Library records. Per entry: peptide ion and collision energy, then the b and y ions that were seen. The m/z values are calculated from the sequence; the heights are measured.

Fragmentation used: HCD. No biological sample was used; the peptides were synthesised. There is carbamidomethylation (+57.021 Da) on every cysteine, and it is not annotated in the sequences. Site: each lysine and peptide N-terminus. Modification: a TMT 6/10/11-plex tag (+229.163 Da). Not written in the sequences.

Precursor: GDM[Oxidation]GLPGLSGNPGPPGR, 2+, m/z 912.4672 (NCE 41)
(175.119, 20) "y(1)"
(232.140, 3) "y(2)"
(287.192, 18) "b(1)"
(329.193, 9) "y(3)"
(402.219, 100) "b(2)"
(426.246, 30) "y(4)"
(483.267, 10) "y(5)"
(549.254, 3) "b(3)"
(553.291, 1) "y(12)²⁺"
(580.320, 62) "y(6)"
(606.275, 16) "b(4)"
(694.363, 7) "y(7)"
(719.360, 11) "b(5)"
(751.385, 21) "y(8)"
(838.417, 13) "y(9)"
(873.434, 3) "b(7)"
(951.501, 5) "y(10)"
(1008.522, 7) "y(11)"
(1105.575, 60) "y(12)"
(1218.659, 5) "y(13)"
(1275.680, 17) "y(14)"

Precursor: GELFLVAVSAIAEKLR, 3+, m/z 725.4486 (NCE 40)
(175.119, 36) "y(1)"
(323.234, 13) "y(3)²⁺"
(416.234, 26) "b(2)"
(515.335, 11) "y(7)²⁺"
(529.318, 39) "b(3)"
(558.851, 8) "y(8)²⁺"
(608.385, 9) "y(9)²⁺"
(643.903, 12) "y(10)²⁺"
(645.461, 7) "y(3)"
(676.387, 86) "b(4)"
(693.438, 11) "y(11)²⁺"
(774.503, 11) "y(4)"
(789.471, 100) "b(5)"
(845.541, 26) "y(5)"
(888.539, 33) "b(6)"
(958.625, 18) "y(6)"
(959.576, 38) "b(7)"
(1029.662, 18) "y(7)"
(1058.645, 7) "b(8)"
(1116.694, 48) "y(8)"
(1215.762, 18) "y(9)"
(1286.799, 35) "y(10)"
(1385.868, 13) "y(11)"

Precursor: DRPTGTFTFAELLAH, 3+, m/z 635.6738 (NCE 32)
(156.077, 66) "y(1)"
(227.114, 27) "y(2)"
(340.198, 5) "y(3)"
(345.197, 2) "b(1)"
(453.282, 2) "y(4)"
(553.296, 4) "b(8)²⁺"
(582.325, 1) "y(5)"
(626.830, 10) "b(9)²⁺"
(653.362, 2) "y(6)"
(662.348, 17) "b(10)²⁺"
(726.870, 100) "b(11)²⁺"
(783.412, 70) "b(12)²⁺"
(839.954, 25) "b(13)²⁺"
(875.472, 18) "b(14)²⁺"
(1452.732, 2) "b(11)"

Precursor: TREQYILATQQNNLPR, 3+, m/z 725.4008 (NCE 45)
(175.119, 69) "y(1)"
(244.163, 25) "b(2)²⁺"
(272.172, 100) "y(2)"
(308.684, 31) "b(3)²⁺"
(331.218, 14) "b(1)"
(372.714, 69) "b(4)²⁺"
(385.256, 25) "y(3)"
(454.245, 97) "b(5)²⁺"
(487.319, 11) "b(2)"
(499.299, 22) "y(4)"
(510.787, 92) "b(6)²⁺"
(567.329, 94) "b(7)²⁺"
(602.848, 56) "b(8)²⁺"
(613.342, 33) "y(5)"
(616.362, 47) "b(3)"
(653.372, 25) "b(9)²⁺"
(717.401, 17) "b(10)²⁺"
(741.400, 39) "y(6)"
(744.420, 31) "b(4)"
(781.430, 3) "b(11)²⁺"
(838.452, 8) "b(12)²⁺"
(869.459, 33) "y(7)"
(907.484, 58) "b(5)"
(970.506, 47) "y(8)"
(1000.542, 3) "b(15)²⁺"
(1020.568, 39) "b(6)"
(1041.544, 56) "y(9)"
(1133.652, 19) "b(7)"
(1154.628, 42) "y(10)"
(1204.689, 14) "b(8)"
(1267.712, 11) "y(11)"
(1305.736, 6) "b(9)"
(1430.775, 3) "y(12)"
(1433.795, 3) "b(10)"

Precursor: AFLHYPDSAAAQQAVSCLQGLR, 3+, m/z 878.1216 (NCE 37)
(175.119, 32) "y(1)"
(288.203, 4) "y(2)"
(301.207, 15) "b(1)"
(345.224, 11) "y(3)"
(349.713, 57) "b(4)²⁺"
(431.245, 27) "b(5)²⁺"
(448.276, 28) "b(2)"
(479.771, 4) "b(6)²⁺"
(537.284, 22) "b(7)²⁺"
(561.360, 91) "b(3)"
(580.801, 23) "b(8)²⁺"
(586.367, 8) "y(5)"
(616.319, 40) "b(9)²⁺"
(651.838, 46) "b(10)²⁺"
(687.356, 21) "b(11)²⁺"
(698.419, 100) "b(4)"
(746.398, 12) "y(6)"
(751.385, 12) "b(12)²⁺"
(815.415, 7) "b(13)²⁺"
(833.430, 56) "y(7)"
(861.482, 70) "b(5)"
(932.498, 37) "y(8)"
(958.535, 5) "b(6)"
(1003.535, 59) "y(9)"
(1073.562, 9) "b(7)"
(1131.594, 43) "y(10)"
(1160.594, 5) "b(8)"
(1231.631, 8) "b(9)"
(1259.652, 24) "y(11)"
(1302.668, 5) "b(10)"
(1330.690, 23) "y(12)"
(1401.727, 15) "y(13)"
(1472.764, 7) "y(14)"
(1559.796, 5) "y(15)"
(1771.876, 6) "y(17)"